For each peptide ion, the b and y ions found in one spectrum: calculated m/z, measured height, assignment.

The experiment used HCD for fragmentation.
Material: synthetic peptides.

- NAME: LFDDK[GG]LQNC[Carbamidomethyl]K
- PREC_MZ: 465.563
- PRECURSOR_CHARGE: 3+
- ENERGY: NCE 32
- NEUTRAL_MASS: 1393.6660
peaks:
<peak mz="147.113" i="22.0"/> <y1>,
<peak mz="261.160" i="25.0"/> <b2>,
<peak mz="307.143" i="55.0"/> <y2>,
<peak mz="376.187" i="6.0"/> <b3>,
<peak mz="421.186" i="89.0"/> <y3>,
<peak mz="452.737" i="16.0"/> <y6++>,
<peak mz="491.214" i="5.0"/> <b4>,
<peak mz="510.251" i="12.0"/> <y7++>,
<peak mz="549.245" i="79.0"/> <y4>,
<peak mz="567.764" i="15.0"/> <y8++>,
<peak mz="641.298" i="24.0"/> <y9++>,
<peak mz="662.329" i="100.0"/> <y5>,
<peak mz="733.352" i="15.0"/> <b5>,
<peak mz="846.436" i="2.0"/> <b6>,
<peak mz="904.467" i="12.0"/> <y6>,
<peak mz="1019.494" i="12.0"/> <y7>,
<peak mz="1134.521" i="10.0"/> <y8>

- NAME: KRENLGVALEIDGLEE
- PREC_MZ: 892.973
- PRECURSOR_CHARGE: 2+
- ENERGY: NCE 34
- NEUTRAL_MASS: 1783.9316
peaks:
<peak mz="148.060" i="42.5"/> <y1>,
<peak mz="277.103" i="28.8"/> <y2>,
<peak mz="285.203" i="9.6"/> <b2>,
<peak mz="414.246" i="5.5"/> <b3>,
<peak mz="434.754" i="39.7"/> <b8++>,
<peak mz="447.209" i="5.5"/> <y4>,
<peak mz="491.296" i="23.3"/> <b9++>,
<peak mz="528.289" i="23.3"/> <b4>,
<peak mz="555.817" i="69.9"/> <b10++>,
<peak mz="562.235" i="6.8"/> <y5>,
<peak mz="612.359" i="6.8"/> <b11++>,
<peak mz="641.373" i="21.9"/> <b5>,
<peak mz="669.872" i="28.8"/> <b12++>,
<peak mz="675.320" i="6.8"/> <y6>,
<peak mz="698.394" i="50.7"/> <b6>,
<peak mz="754.925" i="13.7"/> <b14++>,
<peak mz="797.463" i="54.8"/> <b7>,
<peak mz="819.446" i="8.2"/> <b15++>,
<peak mz="868.500" i="56.2"/> <b8>,
<peak mz="981.584" i="39.7"/> <b9>,
<peak mz="1110.627" i="100.0"/> <b10>,
<peak mz="1223.711" i="13.7"/> <b11>,
<peak mz="1338.738" i="26.0"/> <b12>,
<peak mz="1395.759" i="20.5"/> <b13>

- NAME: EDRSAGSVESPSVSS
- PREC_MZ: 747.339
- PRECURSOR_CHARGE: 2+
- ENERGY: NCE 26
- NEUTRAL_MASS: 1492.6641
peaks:
<peak mz="106.050" i="2.0"/> <y1>,
<peak mz="193.082" i="46.0"/> <y2>,
<peak mz="292.150" i="11.0"/> <y3>,
<peak mz="379.182" i="1.0"/> <y4>,
<peak mz="401.178" i="4.0"/> <b3>,
<peak mz="401.688" i="1.0"/> <b8++>,
<peak mz="466.209" i="9.0"/> <b9++>,
<peak mz="476.235" i="96.0"/> <y5>,
<peak mz="488.210" i="3.0"/> <b4>,
<peak mz="509.725" i="24.0"/> <b10++>,
<peak mz="558.252" i="12.0"/> <b11++>,
<peak mz="559.247" i="10.0"/> <b5>,
<peak mz="563.267" i="38.0"/> <y6>,
<peak mz="601.768" i="31.0"/> <b12++>,
<peak mz="616.269" i="6.0"/> <b6>,
<peak mz="651.302" i="34.0"/> <b13++>,
<peak mz="692.310" i="6.0"/> <y7>,
<peak mz="694.818" i="44.0"/> <b14++>,
<peak mz="703.301" i="13.0"/> <b7>,
<peak mz="791.378" i="3.0"/> <y8>,
<peak mz="802.369" i="29.0"/> <b8>,
<peak mz="931.412" i="60.0"/> <b9>,
<peak mz="935.432" i="1.0"/> <y10>,
<peak mz="1018.444" i="100.0"/> <b10>,
<peak mz="1202.528" i="17.0"/> <b12>,
<peak mz="1301.597" i="21.0"/> <b13>

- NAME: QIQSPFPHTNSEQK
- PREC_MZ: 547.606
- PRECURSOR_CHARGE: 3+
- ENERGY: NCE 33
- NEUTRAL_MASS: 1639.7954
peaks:
<peak mz="147.113" i="25.0"/> <y1>,
<peak mz="242.150" i="19.0"/> <b2>,
<peak mz="275.171" i="18.0"/> <y2>,
<peak mz="370.208" i="2.0"/> <b3>,
<peak mz="404.214" i="2.0"/> <y3>,
<peak mz="422.201" i="38.0"/> <y7++>,
<peak mz="470.728" i="100.0"/> <y8++>,
<peak mz="491.246" i="6.0"/> <y4>,
<peak mz="544.262" i="16.0"/> <y9++>,
<peak mz="592.788" i="41.0"/> <y10++>,
<peak mz="605.289" i="11.0"/> <y5>,
<peak mz="619.302" i="2.0"/> <b11++>,
<peak mz="636.304" i="44.0"/> <y11++>,
<peak mz="683.823" i="4.0"/> <b12++>,
<peak mz="700.334" i="8.0"/> <y12++>,
<peak mz="706.337" i="36.0"/> <y6>,
<peak mz="747.852" i="1.0"/> <b13++>,
<peak mz="756.876" i="2.0"/> <y13++>,
<peak mz="843.396" i="19.0"/> <y7>,
<peak mz="940.448" i="70.0"/> <y8>,
<peak mz="1087.517" i="6.0"/> <y9>,
<peak mz="1184.569" i="8.0"/> <y10>,
<peak mz="1271.601" i="1.0"/> <y11>

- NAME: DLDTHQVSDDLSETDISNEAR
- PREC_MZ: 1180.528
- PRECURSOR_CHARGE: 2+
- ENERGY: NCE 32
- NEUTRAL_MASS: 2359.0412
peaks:
<peak mz="175.119" i="12.5"/> <y1>,
<peak mz="246.156" i="20.8"/> <y2>,
<peak mz="344.145" i="4.2"/> <b3>,
<peak mz="489.242" i="4.2"/> <y4>,
<peak mz="576.274" i="37.5"/> <y5>,
<peak mz="582.252" i="37.5"/> <b5>,
<peak mz="689.358" i="45.8"/> <y6>,
<peak mz="710.310" i="100.0"/> <b6>,
<peak mz="804.385" i="12.5"/> <y7>,
<peak mz="809.379" i="66.7"/> <b7>,
<peak mz="896.411" i="4.2"/> <b8>,
<peak mz="905.432" i="25.0"/> <y8>,
<peak mz="958.435" i="54.2"/> <y17++>,
<peak mz="1008.959" i="58.3"/> <y18++>,
<peak mz="1011.438" i="20.8"/> <b9>,
<peak mz="1034.475" i="16.7"/> <y9>,
<peak mz="1057.953" i="4.2"/> <b19++>,
<peak mz="1066.472" i="16.7"/> <y19++>,
<peak mz="1121.507" i="45.8"/> <y10>,
<peak mz="1123.014" i="16.7"/> <y20++>,
<peak mz="1126.465" i="29.2"/> <b10>,
<peak mz="1234.591" i="37.5"/> <y11>,
<peak mz="1239.549" i="12.5"/> <b11>,
<peak mz="1349.618" i="29.2"/> <y12>,
<peak mz="1464.645" i="16.7"/> <y13>,
<peak mz="1551.677" i="100.0"/> <y14>,
<peak mz="1650.745" i="54.2"/> <y15>,
<peak mz="1778.804" i="16.7"/> <y16>

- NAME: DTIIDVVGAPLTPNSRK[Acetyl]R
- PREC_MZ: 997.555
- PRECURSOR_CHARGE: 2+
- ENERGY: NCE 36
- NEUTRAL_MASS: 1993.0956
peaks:
<peak mz="175.119" i="19.0"/> <y1>,
<peak mz="217.082" i="20.0"/> <b2>,
<peak mz="330.166" i="31.0"/> <b3>,
<peak mz="345.224" i="6.0"/> <y2>,
<peak mz="443.250" i="14.0"/> <b4>,
<peak mz="555.823" i="22.0"/> <y9++>,
<peak mz="558.277" i="22.0"/> <b5>,
<peak mz="591.341" i="5.0"/> <y10++>,
<peak mz="619.852" i="7.0"/> <y11++>,
<peak mz="657.345" i="5.0"/> <b6>,
<peak mz="669.386" i="13.0"/> <y12++>,
<peak mz="718.920" i="100.0"/> <y13++>,
<peak mz="776.434" i="6.0"/> <y14++>,
<peak mz="799.453" i="13.0"/> <y6>,
<peak mz="884.472" i="5.0"/> <b9>,
<peak mz="940.042" i="43.0"/> <y17++>,
<peak mz="1094.609" i="6.0"/> <b11>,
<peak mz="1110.638" i="23.0"/> <y9>,
<peak mz="1181.675" i="7.0"/> <y10>,
<peak mz="1238.696" i="13.0"/> <y11>,
<peak mz="1337.765" i="4.0"/> <y12>

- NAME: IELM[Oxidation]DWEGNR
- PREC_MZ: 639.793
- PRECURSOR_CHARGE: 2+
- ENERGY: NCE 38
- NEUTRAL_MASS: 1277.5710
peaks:
<peak mz="175.119" i="33.0"/> <y1>,
<peak mz="243.134" i="79.0"/> <b2>,
<peak mz="289.162" i="5.0"/> <y2>,
<peak mz="346.183" i="57.0"/> <y3>,
<peak mz="356.218" i="6.0"/> <b3>,
<peak mz="475.226" i="40.0"/> <y4>,
<peak mz="618.280" i="3.0"/> <b5>,
<peak mz="661.305" i="100.0"/> <y5>,
<peak mz="776.332" i="79.0"/> <y6>,
<peak mz="923.368" i="16.0"/> <y7>,
<peak mz="1036.452" i="10.0"/> <y8>,
<peak mz="1165.494" i="5.0"/> <y9>